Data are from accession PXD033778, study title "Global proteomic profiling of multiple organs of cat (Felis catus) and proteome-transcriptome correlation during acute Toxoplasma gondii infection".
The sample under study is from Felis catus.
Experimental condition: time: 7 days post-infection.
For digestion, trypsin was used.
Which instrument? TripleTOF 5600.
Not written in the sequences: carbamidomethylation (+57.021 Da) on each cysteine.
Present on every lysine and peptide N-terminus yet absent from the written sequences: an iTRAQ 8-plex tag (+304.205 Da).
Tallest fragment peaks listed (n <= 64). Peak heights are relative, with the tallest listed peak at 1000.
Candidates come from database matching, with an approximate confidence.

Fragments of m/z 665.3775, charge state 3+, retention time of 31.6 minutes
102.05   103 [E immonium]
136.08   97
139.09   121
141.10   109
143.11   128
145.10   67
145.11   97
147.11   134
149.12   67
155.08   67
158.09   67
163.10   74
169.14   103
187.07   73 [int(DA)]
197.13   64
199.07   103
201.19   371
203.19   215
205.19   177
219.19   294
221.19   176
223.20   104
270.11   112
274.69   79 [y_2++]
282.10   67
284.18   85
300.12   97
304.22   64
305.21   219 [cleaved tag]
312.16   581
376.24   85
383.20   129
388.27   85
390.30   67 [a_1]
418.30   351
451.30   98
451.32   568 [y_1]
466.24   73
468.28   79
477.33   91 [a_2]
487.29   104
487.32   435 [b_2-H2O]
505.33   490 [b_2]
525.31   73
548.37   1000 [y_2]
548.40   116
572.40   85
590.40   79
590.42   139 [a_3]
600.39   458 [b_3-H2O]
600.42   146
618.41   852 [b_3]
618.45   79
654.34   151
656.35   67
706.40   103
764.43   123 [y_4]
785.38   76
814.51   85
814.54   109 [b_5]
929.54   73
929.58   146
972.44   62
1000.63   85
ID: ISIPVDATESEPK (confident)
Modifications: only the fixed ones | Backbone bonds with an ion: 6 of 12 | Organism: Felis catus | Neutral mass: 1993.111 Da